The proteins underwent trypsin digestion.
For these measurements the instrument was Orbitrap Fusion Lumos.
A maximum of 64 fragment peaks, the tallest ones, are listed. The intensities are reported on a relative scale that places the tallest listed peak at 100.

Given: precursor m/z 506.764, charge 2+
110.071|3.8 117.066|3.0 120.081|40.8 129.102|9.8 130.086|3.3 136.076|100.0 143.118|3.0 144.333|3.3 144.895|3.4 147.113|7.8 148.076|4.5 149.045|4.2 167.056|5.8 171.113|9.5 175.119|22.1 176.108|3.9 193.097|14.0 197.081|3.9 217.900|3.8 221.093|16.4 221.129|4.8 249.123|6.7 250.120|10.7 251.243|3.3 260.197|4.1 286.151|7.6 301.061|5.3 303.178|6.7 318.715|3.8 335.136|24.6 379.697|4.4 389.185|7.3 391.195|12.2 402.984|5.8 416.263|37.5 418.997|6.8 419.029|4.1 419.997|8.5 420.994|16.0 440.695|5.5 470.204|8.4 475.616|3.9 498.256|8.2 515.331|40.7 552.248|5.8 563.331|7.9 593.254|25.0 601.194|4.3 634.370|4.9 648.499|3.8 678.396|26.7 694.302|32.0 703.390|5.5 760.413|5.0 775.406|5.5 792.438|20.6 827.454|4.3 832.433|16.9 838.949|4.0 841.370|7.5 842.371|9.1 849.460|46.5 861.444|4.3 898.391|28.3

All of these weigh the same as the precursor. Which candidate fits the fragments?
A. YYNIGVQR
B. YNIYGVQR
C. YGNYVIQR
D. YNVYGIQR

Option C.

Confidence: secure
Fragment matches: 136.08 imm(Y); 175.12 y1; 193.10 a2; 221.09 b2; 286.15 y2-NH3; 303.18 y2; 335.14 b3; 416.26 y3; 498.26 precursor-NH3 2+; 515.33 y4; 678.40 y5; 775.41 y6-NH3; 792.44 y6; 832.43 y7-NH3; 849.46 y7
Probably mixed in: LGFTSDTDR (2+), giving 171.11 b2; 391.20 y3; 593.25 y5; 694.30 y6; 841.37 y7; 898.39 y8